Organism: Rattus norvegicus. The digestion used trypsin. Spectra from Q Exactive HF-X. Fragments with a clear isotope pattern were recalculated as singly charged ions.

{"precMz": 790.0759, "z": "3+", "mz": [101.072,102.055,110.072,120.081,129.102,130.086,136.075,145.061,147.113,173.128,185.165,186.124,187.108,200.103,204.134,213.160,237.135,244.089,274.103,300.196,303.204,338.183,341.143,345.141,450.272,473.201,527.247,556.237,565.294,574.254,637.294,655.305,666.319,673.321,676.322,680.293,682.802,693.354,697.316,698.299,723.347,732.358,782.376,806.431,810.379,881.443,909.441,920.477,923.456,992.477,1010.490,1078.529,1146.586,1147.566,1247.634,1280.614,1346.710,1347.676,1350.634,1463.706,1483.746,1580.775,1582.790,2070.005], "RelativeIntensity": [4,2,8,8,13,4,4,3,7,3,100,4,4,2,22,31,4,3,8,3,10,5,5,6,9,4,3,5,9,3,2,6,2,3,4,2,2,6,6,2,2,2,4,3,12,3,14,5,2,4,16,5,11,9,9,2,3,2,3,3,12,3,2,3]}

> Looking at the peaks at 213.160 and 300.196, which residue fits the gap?
The match is serine (S): gap 87.036, residue mass 87.032.

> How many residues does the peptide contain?
The peptide is 22 residues long.

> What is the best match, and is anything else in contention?
IVSGEAQTVHVTPENLQDFVGK - 0.99

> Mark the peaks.
immonium Q = 101.072, immonium E = 102.055, immonium H = 110.072, immonium F = 120.081, y1-18 = 129.102, y1-17 = 130.086, internal SG = 145.061, y1 = 147.113, a2 = 185.165, y2-18 = 186.124, y2-17 = 187.108, internal AQ = 200.103, y2 = 204.134, b2 = 213.160, internal VH = 237.135, internal SGE = 274.103, b3 = 300.196, y3 = 303.204, y6-18(2+) = 338.183, internal PEN = 341.143, internal SGEA = 345.141, y4 = 450.272, y5 = 565.294, y6-17 = 676.322, y6 = 693.354, internal PENLQD = 697.316, y7 = 806.431, y8 = 920.477, y20(2+) = 1078.529, y10 = 1146.586, y11 = 1247.634, y12 = 1346.710, y13 = 1483.746